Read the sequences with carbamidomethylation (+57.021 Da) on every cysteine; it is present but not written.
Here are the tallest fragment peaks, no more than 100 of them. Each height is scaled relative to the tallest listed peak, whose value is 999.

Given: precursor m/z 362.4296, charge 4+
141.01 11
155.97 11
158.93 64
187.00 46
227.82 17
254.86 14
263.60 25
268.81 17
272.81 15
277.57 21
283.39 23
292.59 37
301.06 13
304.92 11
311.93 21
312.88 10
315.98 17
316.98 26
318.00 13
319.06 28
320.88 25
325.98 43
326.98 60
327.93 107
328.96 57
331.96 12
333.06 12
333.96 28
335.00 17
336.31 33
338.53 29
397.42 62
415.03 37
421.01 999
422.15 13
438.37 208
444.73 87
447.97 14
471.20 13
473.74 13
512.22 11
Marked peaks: y7++ = 438.37, y11+++ = 421.01, y12+++ +A = 444.73, b2 +DA = 187.00
Putative peptide: DAARSAYEEGLKH
Confidence: very strong, 99%
Molecular formula: C61H95N19O22; Calculated monoisotopic mass: 1445.6899 Da; Backbone bonds with an ion: 3 of 12; From protein: Heat shock protein sti1 homolog (sti1, Q9USI5); Position in protein: 87-99; Protein's organism: Schizosaccharomyces pombe; Precursor neutral mass: 1445.689 Da; Order not fixed by the main ion series: A3-A6, Y7-H13

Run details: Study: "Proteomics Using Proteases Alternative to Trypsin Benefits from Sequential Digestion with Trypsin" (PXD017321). This one is from Schizosaccharomyces pombe OY26. The study compares proteases alternative to trypsin (elastase, AspN, GluC, chymotrypsin, proteinase K), alone or in sequential digestion with trypsin, for protein identification and sequence coverage in fission yeast whole cell lysates. The runs deposited here are replicate digests of one lysate with AspN or GluC. Experimental condition: strain: oy26; material: whole cell lysate; extract: in-gel digest with AspN. Peptides were generated by digestion with Asp-N. Acquired on LTQ Orbitrap Elite with CID. The fragment scans are low resolution (about ±0.5 m/z).